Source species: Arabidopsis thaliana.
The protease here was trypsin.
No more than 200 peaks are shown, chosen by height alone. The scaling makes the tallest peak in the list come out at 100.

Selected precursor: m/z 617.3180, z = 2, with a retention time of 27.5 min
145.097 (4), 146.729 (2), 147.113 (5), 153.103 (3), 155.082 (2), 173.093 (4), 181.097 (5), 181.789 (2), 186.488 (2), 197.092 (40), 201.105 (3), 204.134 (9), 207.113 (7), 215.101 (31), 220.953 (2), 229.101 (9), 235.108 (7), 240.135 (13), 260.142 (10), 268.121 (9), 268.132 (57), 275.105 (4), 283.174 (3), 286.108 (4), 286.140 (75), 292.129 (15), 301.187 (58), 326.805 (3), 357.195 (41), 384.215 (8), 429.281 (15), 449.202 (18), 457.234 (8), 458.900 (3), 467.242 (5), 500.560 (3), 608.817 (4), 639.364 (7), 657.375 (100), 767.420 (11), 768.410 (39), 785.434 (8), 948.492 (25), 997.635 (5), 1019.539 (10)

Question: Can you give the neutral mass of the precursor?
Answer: 1232.621 Da = 2 × (m/z − 1.00728).

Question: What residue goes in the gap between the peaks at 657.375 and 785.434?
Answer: Between the peaks lies a gap of 128.059, matching glutamine (Q), for which the residue mass is 128.059.

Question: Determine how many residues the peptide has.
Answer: 11 amino acid residues.

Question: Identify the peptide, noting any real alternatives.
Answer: (ac)-ATAYQPMKPGK (prob. 0.99)

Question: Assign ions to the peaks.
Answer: int. TA-CO (145.097) | y1 (147.113) | int. PG (155.082) | int. TA (173.093) | b2-H2O (197.092) | int. PM-CO (201.105) | y2 (204.134) | int. AY-CO (207.113) | b2 (215.101) | int. PM (229.101) | int. AY (235.108) | int. MK (260.142) | b3-H2O (268.132) | y3-H2O (283.174) | b3 (286.140) | int. YQ (292.129) | y3 (301.187) | int. PMK (357.195) | y4 (429.281) | b4 (449.202) | y6 (657.375) | y7-NH3 (768.410) | y7 (785.434) | y8 (948.492) | y9 (1019.539)

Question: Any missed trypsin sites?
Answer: No, none.